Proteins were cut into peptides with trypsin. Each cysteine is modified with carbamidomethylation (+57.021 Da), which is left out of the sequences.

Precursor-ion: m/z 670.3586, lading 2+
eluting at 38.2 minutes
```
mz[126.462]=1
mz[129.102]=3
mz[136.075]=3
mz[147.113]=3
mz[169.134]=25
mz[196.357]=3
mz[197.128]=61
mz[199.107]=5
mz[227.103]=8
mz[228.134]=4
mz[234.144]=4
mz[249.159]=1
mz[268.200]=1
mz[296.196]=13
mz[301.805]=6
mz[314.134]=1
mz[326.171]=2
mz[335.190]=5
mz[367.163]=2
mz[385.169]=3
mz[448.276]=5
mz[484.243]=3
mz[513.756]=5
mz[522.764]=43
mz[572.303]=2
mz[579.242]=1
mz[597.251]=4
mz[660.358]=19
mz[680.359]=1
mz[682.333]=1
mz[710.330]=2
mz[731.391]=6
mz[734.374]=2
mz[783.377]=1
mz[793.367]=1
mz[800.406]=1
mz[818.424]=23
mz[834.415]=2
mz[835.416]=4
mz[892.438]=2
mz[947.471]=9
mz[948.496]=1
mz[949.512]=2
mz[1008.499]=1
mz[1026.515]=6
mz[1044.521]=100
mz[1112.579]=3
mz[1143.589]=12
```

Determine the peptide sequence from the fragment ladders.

Precursor record: m/z 670.3586 | charge 2+ | neutral mass 1338.703 Da.

y series, read from the C-terminus, starting from water plus a proton (19.018):
y1 147.113: +128.095 = K
y2 234.144: +87.031 = S
y3 335.190: +101.046 = T
y4 448.276: +113.086 = L/I
y6 660.358: +212.082 = maybe D + P; order not shown
y7 731.391: +71.033 = A
y8 818.424: +87.033 = S
y9 947.471: +129.047 = E
y10 1044.521: +97.050 = P
y11 1143.589: +99.068 = V
MH+ exceeds the last y ion by 196.12, corresponding to maybe P + V; order not shown

b ladder from the N-terminus, baseline proton = 1.007:
b2 197.128: +196.121 = maybe P + V; order not shown
b3 296.196: +99.068 = V
b? 680.359: +384.163 = unidentified residues
b? 892.438: +212.079 = maybe D + P; order not shown

These steps get as far as <196.121>VPESA<212.079>LTSK, leaving the gaps open. Mass does not tell L from I, so L stands for either.

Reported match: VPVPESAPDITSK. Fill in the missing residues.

196.121 = VP (calculated 196.121)
212.079 = PD (calculated 212.080)
Whole peptide: calculated 1338.703 Da, measured 1338.703.

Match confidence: 99%
Marked peaks:
| m/z | ion |
|---|---|
| 147.113 | y1 +K |
| 234.144 | y2 +S |
| 335.190 | y3 +T |
| 448.276 | y4 +I |
| 660.358 | y6 +PD |
| 731.391 | y7 +A |
| 818.424 | y8 +S |
| 947.471 | y9 +E |
| 1044.521 | y10 +P |
| 522.764 | y10++ |
| 1143.589 | y11 +V |
| 572.303 | y11++ |
| 197.128 | b2 +VP |
| 296.196 | b3 +V |
| 680.359 | b7 |
| 892.438 | b9 +PD |
| 129.102 | y1-H2O |
| 800.406 | y8-H2O |
| 1026.515 | y10-H2O |
| 513.756 | y10-H2O++ |
| 169.134 | a2 |
| 268.200 | a3 |
| 199.107 | int. PE-CO |
| 227.103 | int. PE |
| 314.134 | int. PES |
| 326.171 | int. VPE |
| 385.169 | int. PESA |
| 597.251 | int. PESAPD |